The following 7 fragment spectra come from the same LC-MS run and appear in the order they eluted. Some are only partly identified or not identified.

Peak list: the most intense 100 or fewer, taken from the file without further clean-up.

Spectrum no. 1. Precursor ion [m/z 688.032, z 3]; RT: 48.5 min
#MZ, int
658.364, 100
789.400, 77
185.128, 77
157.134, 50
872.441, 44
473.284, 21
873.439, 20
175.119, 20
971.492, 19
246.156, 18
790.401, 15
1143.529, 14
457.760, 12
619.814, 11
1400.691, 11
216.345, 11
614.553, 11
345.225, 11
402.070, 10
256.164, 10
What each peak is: a2 = 157.134; y1 = 175.119; b2 = 185.128; y2 = 246.156; b3 = 256.164; y3 = 345.225; y4 = 473.284; y6 = 658.364; y7 = 789.400; y7 M+1 = 790.401; y8-64 = 872.441; y8-64 M+1 = 873.439; y13-64 = 1400.691
Candidate peptides:
1) IAATKLKEGDVM(+15.99)MGQQVAR, more likely than not, 80%
2) IAATKLKEGDVMM(+15.99)GQQVAR, less likely, 5%

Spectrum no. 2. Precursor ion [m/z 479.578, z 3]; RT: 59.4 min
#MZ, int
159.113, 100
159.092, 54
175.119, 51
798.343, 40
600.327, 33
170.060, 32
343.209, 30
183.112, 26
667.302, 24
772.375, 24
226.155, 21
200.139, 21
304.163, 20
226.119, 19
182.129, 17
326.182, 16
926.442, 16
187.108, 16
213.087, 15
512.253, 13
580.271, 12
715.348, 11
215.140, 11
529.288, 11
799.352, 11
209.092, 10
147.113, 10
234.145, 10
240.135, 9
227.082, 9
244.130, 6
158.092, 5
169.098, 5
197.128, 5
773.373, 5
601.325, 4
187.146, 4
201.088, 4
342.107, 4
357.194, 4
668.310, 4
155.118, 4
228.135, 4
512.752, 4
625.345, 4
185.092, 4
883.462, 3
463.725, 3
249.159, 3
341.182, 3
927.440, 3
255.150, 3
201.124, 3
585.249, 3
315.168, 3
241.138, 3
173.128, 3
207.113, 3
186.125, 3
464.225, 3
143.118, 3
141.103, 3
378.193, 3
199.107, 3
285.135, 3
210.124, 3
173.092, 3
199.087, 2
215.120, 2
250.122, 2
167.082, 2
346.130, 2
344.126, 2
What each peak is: y1-17 = 158.092; a2 = 159.113; b2-18 = 169.098; y1 = 175.119; b2 = 187.108; y2 = 304.163; b3 = 315.168; internal PKM = 357.194; y7(2+) = 463.725; y7(2+) M+1 = 464.225; y8(2+) = 512.253; y8(2+) M+1 = 512.752; y4 = 580.271; y5 = 667.302; y5 M+1 = 668.310; y6 = 798.343; y6 M+1 = 799.352; y7 = 926.442; y7 M+1 = 927.440
Candidate peptides:
1) SVQVPKMSFEER, almost certain, 99%
Molecular formula: C62H101N17O20S
Bonds covered: 9 of 11

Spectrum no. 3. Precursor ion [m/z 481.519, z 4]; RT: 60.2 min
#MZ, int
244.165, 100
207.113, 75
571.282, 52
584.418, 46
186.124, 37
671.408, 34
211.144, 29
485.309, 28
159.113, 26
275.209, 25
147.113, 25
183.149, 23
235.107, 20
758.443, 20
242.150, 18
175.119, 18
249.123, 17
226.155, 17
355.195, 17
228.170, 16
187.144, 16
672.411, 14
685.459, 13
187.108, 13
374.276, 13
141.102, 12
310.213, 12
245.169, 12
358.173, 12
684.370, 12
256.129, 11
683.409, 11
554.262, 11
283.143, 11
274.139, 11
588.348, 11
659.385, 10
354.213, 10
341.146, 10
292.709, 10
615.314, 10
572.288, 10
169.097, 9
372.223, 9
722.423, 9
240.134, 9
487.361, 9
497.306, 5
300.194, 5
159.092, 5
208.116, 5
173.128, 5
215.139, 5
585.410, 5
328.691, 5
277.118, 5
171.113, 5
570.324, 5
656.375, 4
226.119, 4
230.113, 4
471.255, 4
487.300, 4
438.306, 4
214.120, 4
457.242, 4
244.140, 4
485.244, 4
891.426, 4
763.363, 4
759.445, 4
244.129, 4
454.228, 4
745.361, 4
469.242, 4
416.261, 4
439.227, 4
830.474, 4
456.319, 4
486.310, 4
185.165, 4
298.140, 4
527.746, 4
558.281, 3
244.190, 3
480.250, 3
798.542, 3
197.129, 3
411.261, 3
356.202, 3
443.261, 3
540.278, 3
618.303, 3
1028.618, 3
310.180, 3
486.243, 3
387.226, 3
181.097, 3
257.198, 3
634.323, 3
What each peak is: y1 = 147.113; a2 = 207.113; a2 M+1 = 208.116; b2 = 235.107; y2-18 = 257.198; y2 = 275.209; y5(2+) = 292.709; internal PLV = 310.213; y3 = 374.276; internal TPLV = 411.261; internal PLVK = 438.306; y4 = 487.361; b9-18(2+) = 554.262; y5 = 584.418; y6 = 685.459; y7 = 798.542
Candidate peptides:
1) AYFEKTQEQLTPLVKK, almost certain, 99%
Molecular formula: C89H143N21O26
Bonds covered: 8 of 15

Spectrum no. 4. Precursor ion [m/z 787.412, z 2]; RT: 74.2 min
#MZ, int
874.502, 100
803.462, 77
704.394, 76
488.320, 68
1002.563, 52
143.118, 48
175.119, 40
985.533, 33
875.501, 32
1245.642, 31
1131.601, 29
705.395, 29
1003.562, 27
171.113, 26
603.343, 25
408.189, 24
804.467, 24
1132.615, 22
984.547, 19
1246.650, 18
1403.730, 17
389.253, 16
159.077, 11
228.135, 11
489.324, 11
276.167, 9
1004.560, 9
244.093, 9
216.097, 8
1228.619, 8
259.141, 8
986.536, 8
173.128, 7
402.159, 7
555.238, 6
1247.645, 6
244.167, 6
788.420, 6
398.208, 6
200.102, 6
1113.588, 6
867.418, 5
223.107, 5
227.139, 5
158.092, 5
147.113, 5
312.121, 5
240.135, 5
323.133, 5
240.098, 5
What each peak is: a2 = 143.118; y1-17 = 158.092; internal GT = 159.077; b2 = 171.113; y1 = 175.119; internal QA = 200.102; internal TN = 216.097; b3 = 228.135; internal NE = 244.093; y2-17 = 259.141; y2 = 276.167; y3 = 389.253; internal GTNE = 402.159; y4 = 488.320; y4 M+1 = 489.324; b6-17 = 555.238; y5 = 603.343; y6 = 704.394; y6 M+1 = 705.395; y7 = 803.462; y7 M+1 = 804.467; y8 = 874.502; y8 M+1 = 875.501; y9-18 = 984.547; y9-17 = 985.533; y9-17 M+1 = 986.536; y9 = 1002.563; y9 M+1 = 1003.562; y9 M+2 = 1004.560; y10-18 = 1113.588; y10 = 1131.601; y11-17 = 1228.619; y11 = 1245.642; y11 M+1 = 1246.650; y11 M+2 = 1247.645
Candidate peptides:
1) GIGTNEQAVTDVLTR, almost certain, 99%
Molecular formula: C65H112N20O25
Bonds covered: 13 of 14

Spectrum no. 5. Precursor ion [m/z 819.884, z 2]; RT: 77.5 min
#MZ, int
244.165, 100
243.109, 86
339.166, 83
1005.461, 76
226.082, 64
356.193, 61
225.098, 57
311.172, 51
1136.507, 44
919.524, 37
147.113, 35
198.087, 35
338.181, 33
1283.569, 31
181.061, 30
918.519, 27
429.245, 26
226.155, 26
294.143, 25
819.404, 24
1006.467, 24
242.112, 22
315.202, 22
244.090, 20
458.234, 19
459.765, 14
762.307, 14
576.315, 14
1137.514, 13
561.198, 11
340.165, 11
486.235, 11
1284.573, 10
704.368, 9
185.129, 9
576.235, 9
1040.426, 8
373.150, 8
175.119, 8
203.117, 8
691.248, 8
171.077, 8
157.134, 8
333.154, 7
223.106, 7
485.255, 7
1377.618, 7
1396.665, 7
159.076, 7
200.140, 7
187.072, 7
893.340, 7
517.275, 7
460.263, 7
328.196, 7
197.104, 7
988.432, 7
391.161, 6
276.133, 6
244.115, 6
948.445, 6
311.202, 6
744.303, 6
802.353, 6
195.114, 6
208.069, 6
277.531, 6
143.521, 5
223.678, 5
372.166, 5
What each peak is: y1 = 147.113; internal GE-28 = 159.076; internal GE = 187.072; b2-18 = 225.098; b2-17 = 226.082; y2-18 = 226.155; b2 = 243.109; internal DQ = 244.090; b2 M+1 = 244.115; y2 = 244.165; internal QF = 276.133; y3 = 315.202; a3 = 328.196; internal FNA = 333.154; b3-18 = 338.181; b3-17 = 339.166; b3 = 356.193; internal DQF = 391.161; y4 = 429.245; b4-18 = 485.255; b4-17 = 486.235; y5 = 576.315; y6 = 704.368; b7-18 = 802.353; y8 = 948.445; y9-17 = 988.432; y9 = 1005.461; y9 M+1 = 1006.467; y10 = 1136.507; y10 M+1 = 1137.514; y11 = 1283.569; y11 M+1 = 1284.573; y12 = 1396.665
Candidate peptides:
1) QNLFMGEDQFNAPK, almost certain, 99%
Molecular formula: C72H107N19O23S
Bonds covered: 11 of 13

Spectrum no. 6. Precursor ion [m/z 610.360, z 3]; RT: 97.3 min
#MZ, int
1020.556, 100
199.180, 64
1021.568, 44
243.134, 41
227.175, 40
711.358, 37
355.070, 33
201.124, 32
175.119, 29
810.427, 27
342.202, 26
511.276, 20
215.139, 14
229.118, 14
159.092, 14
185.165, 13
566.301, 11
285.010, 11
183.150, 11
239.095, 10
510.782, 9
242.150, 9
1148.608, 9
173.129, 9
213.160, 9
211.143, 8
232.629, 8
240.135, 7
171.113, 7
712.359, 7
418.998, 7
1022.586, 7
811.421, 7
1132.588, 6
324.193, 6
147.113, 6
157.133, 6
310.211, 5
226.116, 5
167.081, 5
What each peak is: internal VA = 171.113; y1 = 175.119; internal PL-28 = 183.150; internal VL-28 = 185.165; a2 = 199.180; internal EV-28 = 201.124; internal PL = 211.143; internal VL = 213.160; internal IE-28 = 215.139; b2 = 227.175; internal EV = 229.118; internal LQ = 242.150; internal IE = 243.134; internal PLV = 310.211; internal IEV-18 = 324.193; internal IEV = 342.202; y9(2+) = 510.782; y4 = 511.276; y10-17(2+) = 566.301; y6 = 711.358; y6 M+1 = 712.359; y7 = 810.427; y9 = 1020.556; y9 M+1 = 1021.568; y10 = 1148.608
Candidate peptides:
1) ILIEVLQPLVAEHQAR, highly likely, 90%
Molecular formula: C83H141N23O23
Bonds covered: 7 of 15

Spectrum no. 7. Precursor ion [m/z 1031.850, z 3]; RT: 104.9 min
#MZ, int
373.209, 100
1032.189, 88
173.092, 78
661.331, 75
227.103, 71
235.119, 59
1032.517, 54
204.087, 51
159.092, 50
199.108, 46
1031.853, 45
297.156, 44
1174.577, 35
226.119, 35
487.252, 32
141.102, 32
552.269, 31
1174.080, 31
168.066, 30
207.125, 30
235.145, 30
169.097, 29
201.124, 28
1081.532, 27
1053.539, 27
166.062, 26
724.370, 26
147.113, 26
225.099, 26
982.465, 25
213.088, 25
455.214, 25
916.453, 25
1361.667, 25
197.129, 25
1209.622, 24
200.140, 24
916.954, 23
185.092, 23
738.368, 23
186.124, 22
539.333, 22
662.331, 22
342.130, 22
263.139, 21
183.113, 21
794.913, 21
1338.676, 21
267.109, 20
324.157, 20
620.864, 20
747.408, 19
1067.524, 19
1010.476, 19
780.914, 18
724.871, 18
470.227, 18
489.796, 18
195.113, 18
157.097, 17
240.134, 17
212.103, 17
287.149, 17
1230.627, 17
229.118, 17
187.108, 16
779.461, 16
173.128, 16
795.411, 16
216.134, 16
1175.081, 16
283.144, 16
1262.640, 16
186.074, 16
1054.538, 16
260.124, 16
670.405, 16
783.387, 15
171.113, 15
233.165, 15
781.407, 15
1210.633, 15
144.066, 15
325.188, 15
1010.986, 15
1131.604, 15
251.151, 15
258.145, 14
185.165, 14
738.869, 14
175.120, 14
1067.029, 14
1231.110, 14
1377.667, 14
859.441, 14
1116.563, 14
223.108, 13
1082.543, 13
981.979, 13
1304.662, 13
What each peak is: y1 = 147.113; y3(2+) = 187.108; y2-18 = 258.145; b2-17 = 287.149; y3 = 373.209; y4-17 = 470.227; y4 = 487.252; b5 = 661.331; b5 M+1 = 662.331; b12(2+) = 738.368; b12(2+) M+1 = 738.869; y6 = 747.408; b13(2+) = 794.913; b13(2+) M+1 = 795.411; b15(2+) = 916.453; b15(2+) M+1 = 916.954; b16(2+) = 981.979; b8 = 982.465; b17(2+) = 1010.476; b17(2+) M+1 = 1010.986; p(3+) = 1031.853; p(3+) M+1 = 1032.189; p(3+) M+2 = 1032.517; a9 = 1053.539; a9 M+1 = 1054.538; b18(2+) = 1067.029; b18(2+) M+1 = 1067.524; b9 = 1081.532; b9 M+1 = 1082.543; b19(2+) = 1116.563; y10 = 1131.604; b20(2+) = 1174.080; b20(2+) M+1 = 1174.577; b20(2+) M+2 = 1175.081; b10 = 1209.622; b10 M+1 = 1210.633; b21(2+) = 1230.627; y11 = 1262.640; b11 = 1338.676; y12 = 1377.667
Candidate peptides:
1) FRIEDSFSVKEHLQDMGLVDLFNPEK, almost certain, 99%
Molecular formula: C139H213N35O43S
Bonds covered: 18 of 25

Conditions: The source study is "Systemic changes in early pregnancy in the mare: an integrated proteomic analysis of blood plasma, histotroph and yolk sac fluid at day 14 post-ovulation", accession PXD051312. The origin of the sample is Equus caballus. Proteolysis was carried out with trypsin. Fragmentation = HCD.